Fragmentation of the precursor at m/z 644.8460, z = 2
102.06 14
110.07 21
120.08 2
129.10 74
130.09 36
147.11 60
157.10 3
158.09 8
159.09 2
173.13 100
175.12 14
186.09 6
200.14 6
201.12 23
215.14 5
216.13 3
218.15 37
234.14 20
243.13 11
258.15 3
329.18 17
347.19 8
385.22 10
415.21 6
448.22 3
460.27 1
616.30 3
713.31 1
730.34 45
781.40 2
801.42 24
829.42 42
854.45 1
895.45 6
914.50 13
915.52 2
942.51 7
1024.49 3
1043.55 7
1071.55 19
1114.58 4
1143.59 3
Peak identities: 147.11: y1 | 218.15: y2 | 347.19: y3 | 460.27: y4 | 385.22: b3 | 616.30: b6 | 730.34: b7 | 829.42: b8 | 415.21: b8 2+ | 942.51: b9 | 1071.55: b10 | 129.10: y1-H2O | 130.09: y1-NH3 | 200.14: y2-H2O | 201.12: y2-NH3 | 329.18: y3-H2O | 1114.58: y11-H2O | 713.31: b7-NH3 | 801.42: a8 | 914.50: a9 | 1043.55: a10 | 215.14: internal IE-CO | 243.13: internal IE | 102.06: immonium E
Sequence: RLDSSGNVIEAK
Estimated probability: 0.99
Modifications: none
Monoisotopic mass: 1287.6783 Da
Share of listed intensity explained: 70%

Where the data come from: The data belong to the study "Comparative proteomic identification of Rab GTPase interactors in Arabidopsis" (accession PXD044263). Sample source (organism): Arabidopsis thaliana. Experimental condition: strain: Col-0; material: roots; treatment: naphthyl acetic acid; dose: 5 µM; time: 3 days after treatment (17 days growth); medium: 0.3x Murashige and Skoog, 1% sucrose, liquid; extract: anti-GFP co-immunoprecipitation of crosslinked microsomes. Proteolysis was carried out with trypsin. Mass spectrometer: Q Exactive.